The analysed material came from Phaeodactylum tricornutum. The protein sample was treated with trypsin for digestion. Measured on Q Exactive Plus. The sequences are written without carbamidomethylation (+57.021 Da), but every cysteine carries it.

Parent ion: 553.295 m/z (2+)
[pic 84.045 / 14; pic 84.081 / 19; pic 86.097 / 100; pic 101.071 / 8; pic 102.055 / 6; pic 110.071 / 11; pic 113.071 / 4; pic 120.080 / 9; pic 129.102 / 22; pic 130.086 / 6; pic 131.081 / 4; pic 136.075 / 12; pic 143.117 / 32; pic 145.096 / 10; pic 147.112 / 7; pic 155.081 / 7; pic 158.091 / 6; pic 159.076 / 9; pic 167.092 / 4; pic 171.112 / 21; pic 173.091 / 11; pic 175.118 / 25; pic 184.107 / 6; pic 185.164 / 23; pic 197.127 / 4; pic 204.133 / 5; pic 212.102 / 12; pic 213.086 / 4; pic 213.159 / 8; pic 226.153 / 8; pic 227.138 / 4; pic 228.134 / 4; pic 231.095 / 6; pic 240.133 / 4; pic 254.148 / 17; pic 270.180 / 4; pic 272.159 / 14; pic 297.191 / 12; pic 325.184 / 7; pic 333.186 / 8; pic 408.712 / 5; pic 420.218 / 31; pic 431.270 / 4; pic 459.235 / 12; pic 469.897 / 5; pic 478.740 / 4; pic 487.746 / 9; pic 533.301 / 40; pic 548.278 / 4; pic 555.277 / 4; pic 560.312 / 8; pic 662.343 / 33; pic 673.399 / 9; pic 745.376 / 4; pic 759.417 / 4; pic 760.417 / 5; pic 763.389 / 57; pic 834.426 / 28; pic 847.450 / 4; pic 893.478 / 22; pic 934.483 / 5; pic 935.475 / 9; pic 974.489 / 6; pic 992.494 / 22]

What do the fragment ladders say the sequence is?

The 2+ precursor ion, m/z 553.295, has neutral mass 1104.575 Da.

y ions: C-terminus first, starting mass water plus a proton (19.018):
y1 175.118: +156.100 = R
y3 333.186: +158.068 = a mass that would fit A + S, or G + T
y4 420.218: +87.032 = S
y5 533.301: +113.083 = L/I
y6 662.343: +129.042 = E
y7 763.389: +101.046 = T
y8 834.426: +71.037 = A
y9 935.475: +101.049 = T
y10 992.494: +57.019 = G
Step from the last y ion to MH+: 113.09 = L/I

In the b series, reading runs from the N-terminus and begins at a proton (1.007):
b2 171.112: +170.105 = a mass that would fit A + V, or G + L/I
b3 272.159: +101.047 = T

Sequence with mass gaps: LGTATELS<158.068>R. L is written for L/I.

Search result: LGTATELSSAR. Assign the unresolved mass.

SA accounts for the 158.068 gap (calc. 158.069).
The peptide's calculated mass is 1104.578 Da.

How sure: 99%
Marked peaks: imm(E-H2O) 84.045, imm(L/I) 86.097, imm(E) 102.055, internal GT-CO 131.081, a2 143.117, internal TA-CO 145.096, internal TA-H2O 155.081, y1-NH3 158.091, internal GT 159.076, b2 171.112, internal TA 173.091, y1 175.118, internal TE-H2O 213.086, internal TE 231.095, b3-H2O 254.148, b3 272.159, b4-H2O 325.184, y3 333.186, y8-H2O^2 408.712, y4 420.218, y9-H2O^2 459.235, y10-H2O^2 487.746, y5 533.301, b6-H2O 555.277, y6 662.343, y7-H2O 745.376, y7 763.389, y8 834.426, y9 935.475, y10-H2O 974.489, y10 992.494